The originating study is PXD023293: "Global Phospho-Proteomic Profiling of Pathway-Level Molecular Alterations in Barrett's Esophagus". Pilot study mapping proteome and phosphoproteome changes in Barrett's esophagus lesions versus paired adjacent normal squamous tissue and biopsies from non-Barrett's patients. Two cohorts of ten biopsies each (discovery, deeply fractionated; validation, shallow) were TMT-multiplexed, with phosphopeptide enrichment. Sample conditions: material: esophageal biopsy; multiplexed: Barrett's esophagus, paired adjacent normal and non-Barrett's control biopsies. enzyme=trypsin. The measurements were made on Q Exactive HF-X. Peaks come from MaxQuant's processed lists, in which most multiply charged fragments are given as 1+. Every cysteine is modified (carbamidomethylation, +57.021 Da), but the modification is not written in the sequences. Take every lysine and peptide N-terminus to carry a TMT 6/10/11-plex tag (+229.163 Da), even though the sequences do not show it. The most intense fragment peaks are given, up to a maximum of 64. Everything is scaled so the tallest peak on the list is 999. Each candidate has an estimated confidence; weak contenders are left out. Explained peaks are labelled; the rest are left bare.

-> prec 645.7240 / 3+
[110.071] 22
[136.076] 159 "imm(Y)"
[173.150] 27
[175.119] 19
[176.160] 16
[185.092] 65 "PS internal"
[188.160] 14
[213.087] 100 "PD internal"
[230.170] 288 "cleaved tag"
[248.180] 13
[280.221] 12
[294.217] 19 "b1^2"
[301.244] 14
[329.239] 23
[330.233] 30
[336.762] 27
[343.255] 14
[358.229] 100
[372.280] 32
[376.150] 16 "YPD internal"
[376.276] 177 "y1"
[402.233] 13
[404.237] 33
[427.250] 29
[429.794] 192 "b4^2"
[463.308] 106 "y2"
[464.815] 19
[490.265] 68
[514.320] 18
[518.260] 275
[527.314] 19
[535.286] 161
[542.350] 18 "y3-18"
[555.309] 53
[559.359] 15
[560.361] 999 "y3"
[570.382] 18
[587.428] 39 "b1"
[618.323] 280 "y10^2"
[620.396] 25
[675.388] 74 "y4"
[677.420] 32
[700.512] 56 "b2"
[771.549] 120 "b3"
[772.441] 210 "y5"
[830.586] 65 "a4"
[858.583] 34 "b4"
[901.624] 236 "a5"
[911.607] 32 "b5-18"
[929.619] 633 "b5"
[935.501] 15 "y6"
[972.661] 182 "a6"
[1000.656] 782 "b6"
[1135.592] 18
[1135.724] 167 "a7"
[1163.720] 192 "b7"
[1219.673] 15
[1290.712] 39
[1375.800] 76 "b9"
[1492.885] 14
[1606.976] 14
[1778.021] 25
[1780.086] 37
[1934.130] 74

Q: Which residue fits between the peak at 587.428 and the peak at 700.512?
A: A gap of 113.084 fits leucine or isoleucine (L/I), residue mass 113.084.

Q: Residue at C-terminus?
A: Lysine, symbol K.

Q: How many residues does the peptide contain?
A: Number of residues: 12.

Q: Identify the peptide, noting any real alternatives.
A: KLASAAYPDPSK - 0.99